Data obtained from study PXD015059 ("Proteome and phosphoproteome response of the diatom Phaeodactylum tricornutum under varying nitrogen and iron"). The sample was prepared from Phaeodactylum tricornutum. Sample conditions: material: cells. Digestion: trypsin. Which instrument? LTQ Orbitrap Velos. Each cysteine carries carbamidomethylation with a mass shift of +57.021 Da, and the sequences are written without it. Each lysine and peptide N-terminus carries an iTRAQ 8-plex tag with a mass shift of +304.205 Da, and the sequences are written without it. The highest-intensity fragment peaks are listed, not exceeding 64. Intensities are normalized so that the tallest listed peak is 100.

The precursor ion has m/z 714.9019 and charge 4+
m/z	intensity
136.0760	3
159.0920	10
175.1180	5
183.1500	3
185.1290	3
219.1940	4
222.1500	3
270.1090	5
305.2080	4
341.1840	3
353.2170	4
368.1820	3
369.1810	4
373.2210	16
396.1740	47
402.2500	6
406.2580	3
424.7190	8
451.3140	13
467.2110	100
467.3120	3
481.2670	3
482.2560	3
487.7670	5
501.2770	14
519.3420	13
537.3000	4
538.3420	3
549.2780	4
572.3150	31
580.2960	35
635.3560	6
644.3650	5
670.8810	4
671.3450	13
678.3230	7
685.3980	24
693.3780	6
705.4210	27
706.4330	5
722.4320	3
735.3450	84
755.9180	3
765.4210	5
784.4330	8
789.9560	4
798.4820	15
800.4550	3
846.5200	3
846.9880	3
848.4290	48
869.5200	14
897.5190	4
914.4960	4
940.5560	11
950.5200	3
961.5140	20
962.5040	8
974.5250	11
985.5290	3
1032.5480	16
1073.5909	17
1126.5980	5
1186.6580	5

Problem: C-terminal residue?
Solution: R, that is, arginine.

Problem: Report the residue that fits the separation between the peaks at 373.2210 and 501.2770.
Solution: A difference of 128.0560 is observed; it matches glutamine (Q), residue mass 128.0586.

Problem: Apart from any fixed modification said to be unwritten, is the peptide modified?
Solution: No, none to report.

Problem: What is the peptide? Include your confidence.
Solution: TLWPDGVLTATSLADAAALLAQPTR
Reliability: 0.99
Next best: nothing close

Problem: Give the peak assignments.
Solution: imm W (159.0920); y1 (175.1180); internal PDG (270.1090); y3 (373.2210); b1 (406.2580); y4 (501.2770); b2 (519.3420); y5 (572.3150); y6 (685.3980); b3 (705.4210); y7 (798.4820); y8 (869.5200); y9 (940.5560); b6 (974.5250); b7 (1073.5909)

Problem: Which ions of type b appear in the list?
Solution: b1, b2, b3, b6 and b7.